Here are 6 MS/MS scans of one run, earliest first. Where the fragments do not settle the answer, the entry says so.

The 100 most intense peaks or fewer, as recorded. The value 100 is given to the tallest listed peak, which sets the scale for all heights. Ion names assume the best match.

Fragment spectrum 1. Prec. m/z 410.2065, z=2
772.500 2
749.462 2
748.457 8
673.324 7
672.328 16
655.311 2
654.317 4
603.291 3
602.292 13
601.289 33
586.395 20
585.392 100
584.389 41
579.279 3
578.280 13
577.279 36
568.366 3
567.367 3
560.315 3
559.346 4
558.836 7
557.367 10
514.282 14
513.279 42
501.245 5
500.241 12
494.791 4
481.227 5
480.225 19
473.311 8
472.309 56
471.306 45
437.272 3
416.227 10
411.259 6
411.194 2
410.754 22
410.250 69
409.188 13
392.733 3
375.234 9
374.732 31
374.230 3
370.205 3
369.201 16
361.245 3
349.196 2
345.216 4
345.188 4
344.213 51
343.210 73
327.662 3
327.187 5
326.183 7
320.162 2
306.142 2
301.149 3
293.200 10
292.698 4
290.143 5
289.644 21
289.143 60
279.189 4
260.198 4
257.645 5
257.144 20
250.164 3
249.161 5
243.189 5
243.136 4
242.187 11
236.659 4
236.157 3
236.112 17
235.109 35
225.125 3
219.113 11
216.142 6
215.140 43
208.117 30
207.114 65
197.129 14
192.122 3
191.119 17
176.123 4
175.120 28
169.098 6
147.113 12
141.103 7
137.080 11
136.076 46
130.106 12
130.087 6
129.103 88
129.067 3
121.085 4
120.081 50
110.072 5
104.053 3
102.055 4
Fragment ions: imm M (104.053), imm H (110.072), imm F (120.081), imm F iso1 (121.085), y1 (175.120), y1 iso1 (176.123), a2 (191.119), a2 iso1 (192.122), b2 (219.113), y5²⁺ (301.149), b3 (320.162), y6-H2O²⁺ (327.662), y3 (369.201), y3 iso1 (370.205), y4 (500.241), y4 iso1 (501.245), y5 (601.289), y5 iso1 (602.292), y5 iso2 (603.291), y6-H2O (654.317), y6 (672.328)
Putative IDs: {"FATMGHR": "probable"}
Formula: C35H54N12O9S | Calculated mass: 818.3857 Da | Cleavage: one end was not made by the enzyme

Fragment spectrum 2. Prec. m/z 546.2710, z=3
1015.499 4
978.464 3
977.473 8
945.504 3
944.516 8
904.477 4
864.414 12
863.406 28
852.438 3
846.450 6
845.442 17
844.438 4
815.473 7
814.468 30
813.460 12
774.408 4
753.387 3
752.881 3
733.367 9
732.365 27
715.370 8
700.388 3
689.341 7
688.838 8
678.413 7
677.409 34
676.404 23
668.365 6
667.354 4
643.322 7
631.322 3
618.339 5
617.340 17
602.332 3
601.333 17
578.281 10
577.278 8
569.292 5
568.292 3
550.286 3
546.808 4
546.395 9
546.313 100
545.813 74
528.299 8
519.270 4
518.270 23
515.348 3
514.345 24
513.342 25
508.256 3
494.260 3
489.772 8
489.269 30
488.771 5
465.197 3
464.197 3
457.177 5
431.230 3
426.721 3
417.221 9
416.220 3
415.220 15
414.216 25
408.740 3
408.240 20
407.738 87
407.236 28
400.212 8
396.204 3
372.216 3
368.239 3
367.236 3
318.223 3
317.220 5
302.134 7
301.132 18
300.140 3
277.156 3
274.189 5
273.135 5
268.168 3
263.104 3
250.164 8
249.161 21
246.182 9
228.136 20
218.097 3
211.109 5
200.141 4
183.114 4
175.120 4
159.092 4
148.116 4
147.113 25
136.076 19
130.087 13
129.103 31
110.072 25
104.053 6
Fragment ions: imm M (104.053), imm H (110.072), imm Y (136.076), y1 (175.120), y2 (274.189), y7²⁺ (426.721), y8²⁺ (508.256), y5 (601.333), y5 iso1 (602.332), y10²⁺ (631.322), y11²⁺ (688.838), y11²⁺ iso1 (689.341), y6 (715.370), y12²⁺ (752.881), y12²⁺ iso1 (753.387), y7 (852.438), y8 (1015.499)
Putative IDs: {"MKDFVYHNPTEVR picked at isotope +1": "probable"}
Formula: C73H110N20O21S | Calculated mass: 1634.7875 Da

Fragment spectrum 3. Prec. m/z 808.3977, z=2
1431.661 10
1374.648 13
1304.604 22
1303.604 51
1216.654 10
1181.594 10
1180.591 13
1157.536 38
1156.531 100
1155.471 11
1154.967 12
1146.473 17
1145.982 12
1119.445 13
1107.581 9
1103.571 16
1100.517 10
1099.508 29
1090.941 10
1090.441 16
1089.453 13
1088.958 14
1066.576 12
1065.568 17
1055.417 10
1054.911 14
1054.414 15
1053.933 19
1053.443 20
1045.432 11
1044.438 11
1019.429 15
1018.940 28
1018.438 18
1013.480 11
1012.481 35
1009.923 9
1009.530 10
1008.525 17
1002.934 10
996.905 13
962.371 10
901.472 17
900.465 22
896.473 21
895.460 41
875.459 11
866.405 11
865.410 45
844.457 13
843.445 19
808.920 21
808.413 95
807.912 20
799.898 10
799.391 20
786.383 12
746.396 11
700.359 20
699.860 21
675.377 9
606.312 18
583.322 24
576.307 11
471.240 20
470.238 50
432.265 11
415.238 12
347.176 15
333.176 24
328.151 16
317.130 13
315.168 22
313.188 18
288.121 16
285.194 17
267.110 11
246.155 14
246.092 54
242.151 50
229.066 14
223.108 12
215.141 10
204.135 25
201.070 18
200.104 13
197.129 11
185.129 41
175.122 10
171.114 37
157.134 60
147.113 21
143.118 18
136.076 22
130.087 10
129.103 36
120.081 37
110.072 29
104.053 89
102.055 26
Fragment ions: imm E (102.055), imm F (120.081), y1-H2O (129.103), y1-NH3 (130.087), a2 (143.118), y1 (147.113), b2 (171.114), int. GAA (200.104), b3 (242.151), a4 (285.194), b4 (313.188), int. GAAF (347.176), y6 (606.312), precursor-H2O²⁺ (799.391), precursor-H2O²⁺ iso1 (799.898), y8 (865.410), y9 (1012.481), y9 iso1 (1013.480), y10 (1099.508), y10 iso1 (1100.517), y11 (1156.531), y11 iso1 (1157.536), y12 (1303.604), y12 iso1 (1304.604), y13 (1374.648)
Putative IDs: {"IGAAFGSFGW(+15.99)SGESVK": "likely"}

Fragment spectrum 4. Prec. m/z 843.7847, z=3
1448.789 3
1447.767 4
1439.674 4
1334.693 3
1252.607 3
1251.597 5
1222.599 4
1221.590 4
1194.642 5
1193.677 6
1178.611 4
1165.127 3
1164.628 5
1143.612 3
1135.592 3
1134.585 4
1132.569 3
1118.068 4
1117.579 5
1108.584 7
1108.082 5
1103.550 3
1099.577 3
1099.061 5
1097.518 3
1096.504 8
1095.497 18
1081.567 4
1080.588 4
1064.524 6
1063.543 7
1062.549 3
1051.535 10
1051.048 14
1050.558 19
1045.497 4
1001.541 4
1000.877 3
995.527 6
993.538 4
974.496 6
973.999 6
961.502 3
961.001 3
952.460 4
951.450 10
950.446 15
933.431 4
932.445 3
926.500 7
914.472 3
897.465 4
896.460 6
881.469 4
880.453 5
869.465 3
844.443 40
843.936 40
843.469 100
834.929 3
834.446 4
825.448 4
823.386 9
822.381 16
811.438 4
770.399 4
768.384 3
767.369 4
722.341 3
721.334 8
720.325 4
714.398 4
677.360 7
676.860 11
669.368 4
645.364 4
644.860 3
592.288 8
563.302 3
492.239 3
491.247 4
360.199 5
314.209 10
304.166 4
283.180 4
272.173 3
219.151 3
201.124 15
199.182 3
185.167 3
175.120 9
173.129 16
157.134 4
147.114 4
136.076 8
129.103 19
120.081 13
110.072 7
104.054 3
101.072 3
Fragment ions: imm Q (101.072), imm M (104.054), imm H (110.072), a2 (173.129), y1 (175.120), b2 (201.124), b3 (314.209), y3 (360.199), y4 (491.247), y5 (592.288), b12-H2O²⁺ (645.364), y6 (721.334), y6 iso1 (722.341), y7 (822.381), y7 iso1 (823.386), y8-H2O (932.445), y8 (950.446), y8 iso1 (951.450), y8 iso2 (952.460), y9-H2O (1045.497), y19²⁺ (1051.535), b10-H2O (1063.543), b10-NH3 (1064.524), b10 (1081.567), y20-H2O²⁺ (1099.061), b11 (1194.642), y11 (1221.590), y11 iso1 (1222.599), y12 (1334.693), y13 (1447.767), b14-NH3 (1448.789)
Putative IDs: {"SIIITDSN(+0.98)HVILSAIQTETMGQR picked at isotope +1": "probable", "SIIITDSNHVILSAIQTETMGQR picked at isotope +2": "unlikely"}
A deamidated peptide is hard to tell from a heavier isotope of the unmodified one.
Formula: C107H182N30O38S | Calculated mass: 2527.2952 Da

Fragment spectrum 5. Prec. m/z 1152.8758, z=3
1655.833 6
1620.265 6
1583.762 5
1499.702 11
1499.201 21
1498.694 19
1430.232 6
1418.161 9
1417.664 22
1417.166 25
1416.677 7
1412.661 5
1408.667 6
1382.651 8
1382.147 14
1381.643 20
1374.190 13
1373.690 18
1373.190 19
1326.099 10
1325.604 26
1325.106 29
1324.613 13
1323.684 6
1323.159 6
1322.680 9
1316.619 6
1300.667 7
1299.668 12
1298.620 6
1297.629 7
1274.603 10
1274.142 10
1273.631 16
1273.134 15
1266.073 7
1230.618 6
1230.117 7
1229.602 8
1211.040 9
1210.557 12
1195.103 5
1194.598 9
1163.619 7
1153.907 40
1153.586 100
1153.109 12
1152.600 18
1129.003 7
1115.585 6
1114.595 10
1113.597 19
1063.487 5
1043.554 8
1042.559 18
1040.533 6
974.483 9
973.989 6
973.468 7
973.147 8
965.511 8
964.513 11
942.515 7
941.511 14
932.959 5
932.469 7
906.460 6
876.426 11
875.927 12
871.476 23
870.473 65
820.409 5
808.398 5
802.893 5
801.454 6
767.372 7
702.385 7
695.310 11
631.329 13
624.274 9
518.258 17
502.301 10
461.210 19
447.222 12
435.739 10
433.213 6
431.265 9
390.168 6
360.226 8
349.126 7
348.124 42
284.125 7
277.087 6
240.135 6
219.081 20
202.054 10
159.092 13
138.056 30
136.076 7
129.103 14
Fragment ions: y1-H2O (129.103), imm Y (136.076), b2 (219.081), b3-CH4SO (284.125), b3 (348.124), b3 iso1 (349.126), y3 (360.226), y4 (431.265), a4 (433.213), b4 (461.210), y5 (502.301), b5 (624.274), b6 (695.310), y8 (801.454), b7 (808.398), y9 (964.513), y9 iso1 (965.511), y19²⁺ (1063.487), y20²⁺ (1129.003), y21²⁺ (1210.557), y22-NH3²⁺ (1266.073), y12 (1297.629), y23²⁺ (1325.106), y23²⁺ iso1 (1325.604), y23²⁺ iso2 (1326.099), y24²⁺ (1381.643), y24²⁺ iso1 (1382.147), y24²⁺ iso2 (1382.651), y25-NH3²⁺ (1408.667), y13 (1412.661), y25²⁺ (1417.166), y25²⁺ iso1 (1417.664), y25²⁺ iso2 (1418.161), y26²⁺ (1498.694), y26²⁺ iso1 (1499.201), y26²⁺ iso2 (1499.702)
Putative IDs: {"AM(+15.99)ELYAITQYMN(+0.98)QHYGLDSMDYGELAANVK": "likely", "AM(+15.99)ELYAITQYMNQ(+0.98)HYGLDSMDYGELAANVK": "unlikely"}

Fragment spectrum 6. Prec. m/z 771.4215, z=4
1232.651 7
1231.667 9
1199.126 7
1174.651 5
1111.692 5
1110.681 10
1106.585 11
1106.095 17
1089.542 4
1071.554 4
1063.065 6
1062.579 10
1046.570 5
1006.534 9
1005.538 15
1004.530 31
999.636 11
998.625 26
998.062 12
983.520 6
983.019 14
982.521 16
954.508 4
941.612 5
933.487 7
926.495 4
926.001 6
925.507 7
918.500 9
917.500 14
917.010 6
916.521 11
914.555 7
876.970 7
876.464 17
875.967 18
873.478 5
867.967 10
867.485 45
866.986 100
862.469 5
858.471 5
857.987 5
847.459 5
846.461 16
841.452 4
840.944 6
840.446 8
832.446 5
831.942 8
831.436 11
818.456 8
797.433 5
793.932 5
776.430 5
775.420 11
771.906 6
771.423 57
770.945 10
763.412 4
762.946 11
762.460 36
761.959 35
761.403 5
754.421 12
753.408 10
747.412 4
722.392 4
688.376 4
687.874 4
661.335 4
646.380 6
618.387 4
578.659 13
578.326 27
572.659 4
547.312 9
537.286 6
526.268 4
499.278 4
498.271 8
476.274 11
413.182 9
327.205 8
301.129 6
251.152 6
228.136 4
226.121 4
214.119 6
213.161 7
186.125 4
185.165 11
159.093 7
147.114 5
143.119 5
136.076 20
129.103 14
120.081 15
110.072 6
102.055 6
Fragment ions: imm E (102.055), imm H (110.072), imm F (120.081), y1-H2O (129.103), y1 (147.114), int. VGG (214.119), int. AVG (228.136), b2 (251.152), int. VGGI (327.205), y4 (476.274), b5 (537.286), y5 (547.312), y6 (646.380), b13²⁺ (687.874), b13²⁺ iso1 (688.376), b7 (747.412), b14²⁺ (761.403), y7 (775.420), y7 iso1 (776.430), b8 (818.456), b16-H2O²⁺ (831.436), b16-H2O²⁺ iso1 (831.942), b16-H2O²⁺ iso2 (832.446), b16²⁺ (840.446), b16²⁺ iso1 (840.944), b16²⁺ iso2 (841.452), y8 (846.461), y8 iso1 (847.459), b17²⁺ (875.967), b17²⁺ iso1 (876.464), b17²⁺ iso2 (876.970), y9 (917.500), y9 iso1 (918.500), b18²⁺ (925.507), b18²⁺ iso1 (926.001), b18²⁺ iso2 (926.495), b9 (933.487), b20²⁺ (982.521), b20²⁺ iso1 (983.019), b20²⁺ iso2 (983.520), y10 (1004.530), y10 iso1 (1005.538), y10 iso2 (1006.534), b10 (1046.570), y13 (1231.667)
Putative IDs: {"LHQGTPLADLKEAFASAVGGISAAEVASLEK picked at isotope +2": "confident"}
Formula: C136H222N36O45 | Calculated mass: 3079.6190 Da

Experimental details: Species listed for the study: Nitratidesulfovibrio vulgaris str. Hildenborough and Methanococcus maripaludis S2. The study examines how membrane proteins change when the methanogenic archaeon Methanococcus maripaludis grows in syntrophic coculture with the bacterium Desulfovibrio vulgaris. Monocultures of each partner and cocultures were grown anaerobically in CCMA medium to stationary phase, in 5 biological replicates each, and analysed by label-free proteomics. Experimental condition: material: whole cells; medium: CCMA medium, anaerobic, 37 °C; time: stationary phase. The peptides result from digestion with trypsin. Spectra were recorded on Orbitrap Exploris 480 using HCD fragmentation.